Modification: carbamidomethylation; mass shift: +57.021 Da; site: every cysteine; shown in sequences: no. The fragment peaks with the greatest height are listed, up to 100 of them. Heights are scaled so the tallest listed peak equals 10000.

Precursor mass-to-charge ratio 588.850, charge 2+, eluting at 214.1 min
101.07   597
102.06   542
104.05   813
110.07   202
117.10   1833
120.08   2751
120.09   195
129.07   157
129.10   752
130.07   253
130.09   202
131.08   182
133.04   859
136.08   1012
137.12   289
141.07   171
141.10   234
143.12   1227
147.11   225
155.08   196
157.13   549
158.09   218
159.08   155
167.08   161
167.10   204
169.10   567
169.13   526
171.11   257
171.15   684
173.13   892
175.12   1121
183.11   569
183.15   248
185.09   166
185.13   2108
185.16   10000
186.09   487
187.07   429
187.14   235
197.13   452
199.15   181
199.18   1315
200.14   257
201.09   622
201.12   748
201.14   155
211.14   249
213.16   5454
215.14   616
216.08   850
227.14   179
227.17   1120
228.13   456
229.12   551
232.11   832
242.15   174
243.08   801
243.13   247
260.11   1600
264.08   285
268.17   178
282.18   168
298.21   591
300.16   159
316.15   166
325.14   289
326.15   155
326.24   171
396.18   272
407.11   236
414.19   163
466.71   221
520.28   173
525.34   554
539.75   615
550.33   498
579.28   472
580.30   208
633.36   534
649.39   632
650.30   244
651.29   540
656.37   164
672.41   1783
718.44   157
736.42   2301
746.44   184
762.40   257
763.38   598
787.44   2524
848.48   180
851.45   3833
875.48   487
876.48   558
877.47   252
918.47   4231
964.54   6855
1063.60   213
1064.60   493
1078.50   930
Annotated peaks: y1 +K = 147.11, y5 = 649.39, y6 +S = 736.42, y7 +D = 851.45, y8 +I = 964.54, y9 +V = 1063.60, b2 +IV = 213.16, b3 +I = 326.24, y1-H2O = 129.10, y1-NH3 = 130.09, a2 = 185.16, int. IDS = 316.15, immonium E = 102.06, immonium F = 120.08
Likeliest peptide: IVIDSIEFLK
Match probability: 99%
PTMs: none | Bond coverage: 6 of 9 | Residues the ladder does not order: I6-L9

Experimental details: The specimen is from Homo sapiens. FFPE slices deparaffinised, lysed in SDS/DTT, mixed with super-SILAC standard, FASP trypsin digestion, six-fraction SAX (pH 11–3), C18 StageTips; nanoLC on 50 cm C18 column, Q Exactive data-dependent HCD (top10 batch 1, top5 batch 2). Sample details: material: formalin-fixed paraffin-embedded tumor tissue; clinical group: diffuse large B-cell lymphoma; mixed: patient tumor and super-SILAC cell line standard; extract: tryptic peptides, strong anion exchange fractionation. Fragmented using HCD.